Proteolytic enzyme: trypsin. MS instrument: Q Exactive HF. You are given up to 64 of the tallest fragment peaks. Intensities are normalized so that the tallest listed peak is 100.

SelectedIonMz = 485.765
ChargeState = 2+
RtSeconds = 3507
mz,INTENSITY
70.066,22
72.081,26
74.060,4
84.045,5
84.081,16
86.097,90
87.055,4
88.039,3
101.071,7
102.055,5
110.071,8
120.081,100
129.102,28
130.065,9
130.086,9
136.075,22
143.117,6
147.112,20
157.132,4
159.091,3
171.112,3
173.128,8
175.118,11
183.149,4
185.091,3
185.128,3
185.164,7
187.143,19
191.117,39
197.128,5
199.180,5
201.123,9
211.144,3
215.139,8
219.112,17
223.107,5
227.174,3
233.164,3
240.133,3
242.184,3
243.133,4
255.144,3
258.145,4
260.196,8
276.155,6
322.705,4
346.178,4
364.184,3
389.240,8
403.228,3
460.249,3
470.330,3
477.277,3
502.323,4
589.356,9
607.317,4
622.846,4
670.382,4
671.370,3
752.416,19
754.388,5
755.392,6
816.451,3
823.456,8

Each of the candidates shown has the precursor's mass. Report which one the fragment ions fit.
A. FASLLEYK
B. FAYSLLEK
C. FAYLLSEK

Which one? B, FAYSLLEK.

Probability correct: 0.99
Ions assigned: 120.081 [F immonium]; 86.097 [L/I immonium]; 191.117 [a2]; 129.102 [y1-H2O]; 136.075 [Y immonium]; 147.112 [y1]; 752.416 [y6]; 219.112 [b2]; 84.081 [K-NH3 immonium]; 130.086 [y1-NH3]; 201.123 [int. SL]; 589.356 [y5]; 823.456 [y7]; 215.139 [int. LE-CO]; 173.128 [int. SL-CO]; 389.240 [y3]; 276.155 [y2]; 84.045 [E-H2O immonium]; 102.055 [E immonium]; 199.180 [int. LL-CO]; 243.133 [int. LE]; 346.178 [int. YSL-H2O]; 502.323 [y4]; 258.145 [y2-H2O]; 364.184 [int. YSL]; 403.228 [y7-H2O(2+)]; 227.174 [int. LL]